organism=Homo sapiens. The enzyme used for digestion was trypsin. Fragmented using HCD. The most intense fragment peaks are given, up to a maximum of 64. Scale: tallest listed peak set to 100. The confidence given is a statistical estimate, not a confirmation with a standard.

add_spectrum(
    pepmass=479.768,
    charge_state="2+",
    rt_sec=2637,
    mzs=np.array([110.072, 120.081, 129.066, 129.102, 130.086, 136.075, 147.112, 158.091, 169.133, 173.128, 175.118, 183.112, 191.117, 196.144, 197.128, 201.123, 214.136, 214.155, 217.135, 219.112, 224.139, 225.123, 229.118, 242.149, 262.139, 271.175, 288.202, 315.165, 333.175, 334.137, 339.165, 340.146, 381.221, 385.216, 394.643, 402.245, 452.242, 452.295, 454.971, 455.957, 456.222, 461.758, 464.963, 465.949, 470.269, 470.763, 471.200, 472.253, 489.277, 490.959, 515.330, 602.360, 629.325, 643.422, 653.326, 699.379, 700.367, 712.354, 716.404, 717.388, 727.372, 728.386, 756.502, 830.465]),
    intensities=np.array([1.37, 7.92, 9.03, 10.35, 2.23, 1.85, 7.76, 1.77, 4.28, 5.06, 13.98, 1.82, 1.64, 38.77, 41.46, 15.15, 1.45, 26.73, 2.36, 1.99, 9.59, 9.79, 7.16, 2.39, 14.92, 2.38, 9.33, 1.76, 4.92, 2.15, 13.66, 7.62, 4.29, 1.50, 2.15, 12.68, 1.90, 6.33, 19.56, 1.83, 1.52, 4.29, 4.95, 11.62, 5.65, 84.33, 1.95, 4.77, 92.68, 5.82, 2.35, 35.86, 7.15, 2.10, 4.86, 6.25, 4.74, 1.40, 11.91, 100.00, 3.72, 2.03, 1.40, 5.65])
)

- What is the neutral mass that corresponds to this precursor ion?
  957.521 Da, obtained as 2 × (m/z − 1.00728).

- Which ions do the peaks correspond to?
  175.118 = y1 +R | 288.202 = y2 +I | 402.245 = y3 +N | 489.277 = y4 +S | 602.360 = y5 +L | 717.388 = y6 +N(+0.98) | 830.465 = y7 +I | 242.149 = b2 +QI | 158.091 = y1-NH3 | 271.175 = y2-NH3 | 385.216 = y3-NH3 | 472.253 = y4-NH3 | 699.379 = y6-H2O | 700.367 = y6-NH3 | 224.139 = b2-H2O | 225.123 = b2-NH3 | 339.165 = b3-H2O | 340.146 = b3-NH3 | 653.326 = b6-H2O | 214.155 = a2 | 470.763 = precursor-H2O++ | 173.128 = internal LS-CO | 183.112 = internal LS-H2O | 201.123 = internal LS | 229.118 = internal IN(+0.98) | 315.165 = internal LSN

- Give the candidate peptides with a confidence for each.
  * QIN(+0.98)LSNIR [confident, 99%]